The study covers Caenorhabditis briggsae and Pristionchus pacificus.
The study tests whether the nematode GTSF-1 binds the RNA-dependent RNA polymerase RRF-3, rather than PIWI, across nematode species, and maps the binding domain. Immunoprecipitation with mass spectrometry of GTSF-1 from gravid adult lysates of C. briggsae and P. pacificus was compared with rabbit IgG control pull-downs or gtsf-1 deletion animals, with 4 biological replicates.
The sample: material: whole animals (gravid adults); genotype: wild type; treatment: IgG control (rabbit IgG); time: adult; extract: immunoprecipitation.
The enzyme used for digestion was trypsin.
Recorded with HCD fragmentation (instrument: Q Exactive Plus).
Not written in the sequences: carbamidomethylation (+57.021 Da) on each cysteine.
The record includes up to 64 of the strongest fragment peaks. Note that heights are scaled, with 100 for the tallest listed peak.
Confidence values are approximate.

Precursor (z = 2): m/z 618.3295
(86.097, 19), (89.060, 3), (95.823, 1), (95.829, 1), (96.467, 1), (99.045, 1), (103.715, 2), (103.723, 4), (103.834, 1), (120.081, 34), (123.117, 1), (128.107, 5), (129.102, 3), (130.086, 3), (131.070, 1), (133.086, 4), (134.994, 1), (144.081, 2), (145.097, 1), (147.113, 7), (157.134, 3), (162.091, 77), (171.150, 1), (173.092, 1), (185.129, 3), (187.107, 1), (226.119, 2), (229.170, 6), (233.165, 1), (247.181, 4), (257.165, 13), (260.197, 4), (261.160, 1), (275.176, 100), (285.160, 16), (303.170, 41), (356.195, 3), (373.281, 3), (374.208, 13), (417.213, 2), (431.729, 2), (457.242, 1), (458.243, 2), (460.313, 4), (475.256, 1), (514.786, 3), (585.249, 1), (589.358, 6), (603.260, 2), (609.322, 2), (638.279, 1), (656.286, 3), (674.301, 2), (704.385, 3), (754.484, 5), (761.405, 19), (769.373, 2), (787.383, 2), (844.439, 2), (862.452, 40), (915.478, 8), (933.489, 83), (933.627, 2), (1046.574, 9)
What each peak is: 86.097: imm L/I, 120.081: imm F, 129.102: y1-H2O, 130.086: y1-NH3, 145.097: int. AT-CO, 147.113: y1, 157.134: int. LA-CO, 162.091: a1, 173.092: int. AT, 185.129: int. LA, 260.197: y2, 275.176: a2, 285.160: b2-H2O, 303.170: b2, 356.195: b3-H2O, 373.281: y3, 374.208: b3, 431.729: y8 2+, 457.242: b4-H2O, 458.243: y9-H2O 2+, 460.313: y4, 475.256: b4, 514.786: y10-H2O 2+, 589.358: y5, 609.322: parent-H2O 2+, 704.385: y6, 761.405: y7, 844.439: y8-H2O, 862.452: y8, 915.478: y9-H2O, 933.489: y9, 1046.574: y10
Assignment: (ac)-FLATGDESLLK
Confidence: 80%
Measured neutral mass: 1234.644 Da